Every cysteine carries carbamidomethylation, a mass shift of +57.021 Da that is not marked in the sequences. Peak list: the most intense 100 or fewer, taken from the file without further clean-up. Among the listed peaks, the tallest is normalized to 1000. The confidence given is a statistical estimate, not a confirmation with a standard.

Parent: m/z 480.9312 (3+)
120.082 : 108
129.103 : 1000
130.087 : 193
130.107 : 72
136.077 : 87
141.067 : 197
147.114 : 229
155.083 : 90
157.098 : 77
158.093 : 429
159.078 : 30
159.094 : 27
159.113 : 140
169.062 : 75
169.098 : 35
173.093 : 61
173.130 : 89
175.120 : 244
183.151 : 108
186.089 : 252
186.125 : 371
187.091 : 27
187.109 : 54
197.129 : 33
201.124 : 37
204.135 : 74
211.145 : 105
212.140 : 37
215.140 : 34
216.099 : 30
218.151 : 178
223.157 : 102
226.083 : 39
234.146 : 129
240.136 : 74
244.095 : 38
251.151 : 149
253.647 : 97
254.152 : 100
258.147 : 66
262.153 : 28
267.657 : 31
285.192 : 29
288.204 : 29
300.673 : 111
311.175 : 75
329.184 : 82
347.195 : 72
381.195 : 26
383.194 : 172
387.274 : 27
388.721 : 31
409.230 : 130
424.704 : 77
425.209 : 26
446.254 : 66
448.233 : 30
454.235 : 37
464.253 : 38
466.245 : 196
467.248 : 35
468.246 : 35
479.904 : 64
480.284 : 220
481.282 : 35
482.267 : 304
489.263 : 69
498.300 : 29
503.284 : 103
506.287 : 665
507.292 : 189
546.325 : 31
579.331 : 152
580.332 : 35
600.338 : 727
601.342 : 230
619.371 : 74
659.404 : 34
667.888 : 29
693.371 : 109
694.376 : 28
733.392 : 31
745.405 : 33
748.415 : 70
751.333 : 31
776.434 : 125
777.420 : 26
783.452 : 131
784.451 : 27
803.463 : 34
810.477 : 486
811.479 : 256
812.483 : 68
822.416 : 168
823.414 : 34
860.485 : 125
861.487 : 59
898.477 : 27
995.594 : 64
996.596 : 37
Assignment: HITNINELPPHR - firm
Modified residues: none; Formula: C63H101N21O18; Theoretical neutral mass: 1439.7633 Da; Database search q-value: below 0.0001; Neutral mass: 1439.772 Da
Matched peaks:
175.120  y1
409.230  y3
506.287  y4
253.647  y4(2+)
619.371  y5
748.415  y6
251.151  b2
466.245  b4
579.331  b5
693.371  b6
822.416  b7
158.093  y1-NH3
489.263  y4-NH3
448.233  b4-H2O
223.157  a2
311.175  int(ITN-H2O)
329.184  int(ITN)
454.235  int(NELP)
467.248  b4 M+1
507.292  y4 M+1
580.332  b5 M+1
694.376  b6 M+1
823.414  b7 M+1

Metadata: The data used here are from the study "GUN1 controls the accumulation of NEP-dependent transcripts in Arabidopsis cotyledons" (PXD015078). The sample under study is from Arabidopsis thaliana. Recorded for this sample: strain: Col-0; genotype: wild type; material: seedlings (cotyledons); treatment: lincomycin; time: 6 days after sowing; extract: soluble protein fraction. Enzyme: trypsin. Spectra were acquired on Q Exactive.